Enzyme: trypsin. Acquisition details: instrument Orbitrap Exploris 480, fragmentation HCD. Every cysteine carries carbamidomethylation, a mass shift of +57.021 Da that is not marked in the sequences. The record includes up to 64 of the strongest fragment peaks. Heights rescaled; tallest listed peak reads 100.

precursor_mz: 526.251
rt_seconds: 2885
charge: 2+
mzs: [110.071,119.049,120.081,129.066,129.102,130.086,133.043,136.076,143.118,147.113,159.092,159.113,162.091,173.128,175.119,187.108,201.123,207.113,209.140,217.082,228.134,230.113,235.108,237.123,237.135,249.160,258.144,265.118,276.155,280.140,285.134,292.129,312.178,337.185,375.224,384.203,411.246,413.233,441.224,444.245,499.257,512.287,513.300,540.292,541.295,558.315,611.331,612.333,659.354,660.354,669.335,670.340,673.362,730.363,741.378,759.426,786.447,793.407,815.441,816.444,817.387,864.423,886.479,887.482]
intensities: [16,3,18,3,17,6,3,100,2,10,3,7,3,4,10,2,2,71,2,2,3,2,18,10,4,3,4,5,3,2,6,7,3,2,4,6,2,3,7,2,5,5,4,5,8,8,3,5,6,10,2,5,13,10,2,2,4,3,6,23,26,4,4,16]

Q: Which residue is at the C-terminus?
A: Arginine (R)

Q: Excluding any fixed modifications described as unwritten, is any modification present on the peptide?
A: No, there is none to report.

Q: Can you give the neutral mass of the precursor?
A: Computed: 1050.487 Da. Method: (m/z − 1.00728) × 2.

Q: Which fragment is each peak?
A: 110.071 -> imm H; 120.081 -> imm F; 175.119 -> y1; 207.113 -> a2; 235.108 -> b2; 292.129 -> internal FSG; 312.178 -> y2; 384.203 -> internal FVH; 411.246 -> y3; 558.315 -> y4; 730.363 -> y6; 817.387 -> y7

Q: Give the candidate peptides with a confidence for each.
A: SFSGDFVHR
Confidence: 99%
Not ruled out: -